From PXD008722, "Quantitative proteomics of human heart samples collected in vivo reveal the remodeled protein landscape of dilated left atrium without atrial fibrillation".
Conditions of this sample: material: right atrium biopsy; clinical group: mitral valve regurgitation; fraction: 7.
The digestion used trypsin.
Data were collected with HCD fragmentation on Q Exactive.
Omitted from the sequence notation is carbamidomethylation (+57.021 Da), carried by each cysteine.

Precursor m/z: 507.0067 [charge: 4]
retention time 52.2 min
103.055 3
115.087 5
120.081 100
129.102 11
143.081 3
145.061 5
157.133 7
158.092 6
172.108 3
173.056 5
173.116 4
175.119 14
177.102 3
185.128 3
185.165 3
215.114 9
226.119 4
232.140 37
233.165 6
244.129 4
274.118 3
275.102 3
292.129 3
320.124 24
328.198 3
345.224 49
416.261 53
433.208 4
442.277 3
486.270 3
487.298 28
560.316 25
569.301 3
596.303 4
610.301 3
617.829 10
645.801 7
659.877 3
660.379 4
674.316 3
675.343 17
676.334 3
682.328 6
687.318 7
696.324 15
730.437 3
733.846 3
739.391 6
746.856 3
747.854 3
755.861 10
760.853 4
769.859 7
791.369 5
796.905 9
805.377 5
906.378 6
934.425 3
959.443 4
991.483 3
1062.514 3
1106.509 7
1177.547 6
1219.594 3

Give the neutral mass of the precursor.
From (m/z − 1.00728) × 4 we get 2023.998 Da.

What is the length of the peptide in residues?
Peptide length = 18 residues.

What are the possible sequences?
DGFIDKN[Deamidated]DLRDTFAALGR
Match probability: 99%

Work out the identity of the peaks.
  175.119 y1
  232.140 y2
  345.224 y3
  173.116 y3(2+)
  416.261 y4
  487.298 y5
  560.316 y10(2+)
  617.829 y11(2+)
  675.343 y12(2+)
  739.391 y13(2+)
  796.905 y14(2+)
  569.301 y15(3+)
  173.056 b2
  320.124 b3
  433.208 b4
  676.334 b6
  906.378 b8
  645.801 b11(2+)
  696.324 b12(2+)
  769.859 b13(2+)
  805.377 b14(2+)
  158.092 y1-NH3
  215.114 y2-NH3
  328.198 y3-NH3
  687.318 b12-H2O(2+)
  760.853 b13-H2O(2+)
  145.061 a2
  292.129 a3
  115.087 int. AA-CO
  143.081 int. AA
  157.133 int. AL-CO
  185.128 int. AL
  244.129 int. DK
  486.270 int. LRDT
  120.081 imm. F

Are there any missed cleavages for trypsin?
The chain stayed uncut after K6 and R10, which makes 2.